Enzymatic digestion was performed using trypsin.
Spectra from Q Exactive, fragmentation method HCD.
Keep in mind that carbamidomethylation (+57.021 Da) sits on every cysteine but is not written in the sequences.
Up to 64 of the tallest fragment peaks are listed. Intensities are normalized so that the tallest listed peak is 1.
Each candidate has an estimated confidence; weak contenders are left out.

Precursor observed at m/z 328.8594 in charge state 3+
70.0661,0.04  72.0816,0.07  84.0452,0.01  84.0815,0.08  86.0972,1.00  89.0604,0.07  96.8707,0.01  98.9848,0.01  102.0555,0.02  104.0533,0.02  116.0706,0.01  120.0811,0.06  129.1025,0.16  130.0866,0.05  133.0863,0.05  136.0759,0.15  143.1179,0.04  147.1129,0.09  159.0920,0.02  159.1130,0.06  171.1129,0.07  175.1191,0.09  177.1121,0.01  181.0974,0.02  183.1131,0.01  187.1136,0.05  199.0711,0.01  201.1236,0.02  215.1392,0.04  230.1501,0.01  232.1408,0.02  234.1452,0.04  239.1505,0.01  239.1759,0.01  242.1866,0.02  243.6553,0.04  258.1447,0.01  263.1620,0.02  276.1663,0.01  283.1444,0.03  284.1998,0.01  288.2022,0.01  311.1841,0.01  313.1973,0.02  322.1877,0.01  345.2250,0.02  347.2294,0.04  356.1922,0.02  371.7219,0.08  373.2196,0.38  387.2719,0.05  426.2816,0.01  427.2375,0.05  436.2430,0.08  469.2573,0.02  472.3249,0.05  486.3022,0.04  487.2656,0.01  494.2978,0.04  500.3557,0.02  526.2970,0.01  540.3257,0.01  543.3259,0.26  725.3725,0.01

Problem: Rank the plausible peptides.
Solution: LEVRPGWK [99%]

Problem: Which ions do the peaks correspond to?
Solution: 147.1129 (y1), 487.2656 (y4), 322.1877 (y5^2), 371.7219 (y6^2), 436.2430 (y7^2), 129.1025 (y1-18), 130.0866 (y1-17), 469.2573 (y4-18), 427.2375 (y7-18^2), 215.1392 (a2), 311.1841 (int. RPG), 70.0661 (Imm-P), 72.0816 (Imm-V), 84.0452 (Imm-E-18), 84.0815 (Imm-K-17), 86.0972 (Imm-L/I), 102.0555 (Imm-E), 159.0920 (Imm-W)

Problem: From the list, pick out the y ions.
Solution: y1, y4, y5, y6 and y7.

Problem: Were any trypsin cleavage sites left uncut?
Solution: Missed sites: 0.

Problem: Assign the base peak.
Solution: That's Imm-L/I at m/z 86.0972, in other words the immonium ion of leucine or isoleucine.

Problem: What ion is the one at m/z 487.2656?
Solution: m/z 487.2656 = y4; the last 4 residues (PGWK), charge 1+.